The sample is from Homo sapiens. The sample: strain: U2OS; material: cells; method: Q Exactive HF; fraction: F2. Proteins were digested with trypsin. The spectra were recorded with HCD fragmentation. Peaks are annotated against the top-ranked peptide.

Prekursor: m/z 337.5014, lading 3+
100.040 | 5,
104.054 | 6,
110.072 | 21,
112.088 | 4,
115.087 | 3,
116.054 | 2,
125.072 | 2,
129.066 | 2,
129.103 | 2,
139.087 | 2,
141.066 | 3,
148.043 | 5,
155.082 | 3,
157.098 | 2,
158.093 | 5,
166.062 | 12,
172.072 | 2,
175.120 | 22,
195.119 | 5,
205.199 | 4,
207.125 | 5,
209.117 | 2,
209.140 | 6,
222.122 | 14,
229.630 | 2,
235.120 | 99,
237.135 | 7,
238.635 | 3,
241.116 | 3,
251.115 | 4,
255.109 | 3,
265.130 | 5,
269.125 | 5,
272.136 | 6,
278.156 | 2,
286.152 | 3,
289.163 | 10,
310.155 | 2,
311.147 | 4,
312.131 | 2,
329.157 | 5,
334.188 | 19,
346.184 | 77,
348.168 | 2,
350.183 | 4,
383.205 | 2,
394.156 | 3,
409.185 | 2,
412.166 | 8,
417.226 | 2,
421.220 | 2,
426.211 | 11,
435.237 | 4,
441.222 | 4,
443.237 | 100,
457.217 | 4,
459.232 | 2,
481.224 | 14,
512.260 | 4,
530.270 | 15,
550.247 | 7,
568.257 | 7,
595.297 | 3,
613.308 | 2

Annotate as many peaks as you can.
104.054 is imm M; 110.072 is imm H; 112.088 is imm R-NH3; 155.082 is internal PG; 158.093 is y_1-NH3; 172.072 is internal GN; 175.120 is y_1; 207.125 is a_2; 209.140 is internal HV-CO; 222.122 is y_4²⁺; 235.120 is b_2; 237.135 is internal HV; 241.116 is b_4²⁺; 269.125 is internal PGN; 272.136 is y_2-NH3; 289.163 is y_2; 329.157 is y_3-NH3; 334.188 is b_3; 346.184 is y_3; 417.226 is b_4-CH4SO; 426.211 is y_4-NH3; 443.237 is y_4; 457.217 is y_8²⁺; 481.224 is b_4; 512.260 is y_5-H2O; 530.270 is y_5; 550.247 is b_5-H2O; 568.257 is b_5; 613.308 is y_6-CH4SO

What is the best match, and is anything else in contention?
PHVM[+15.9949]SPGNR (99%)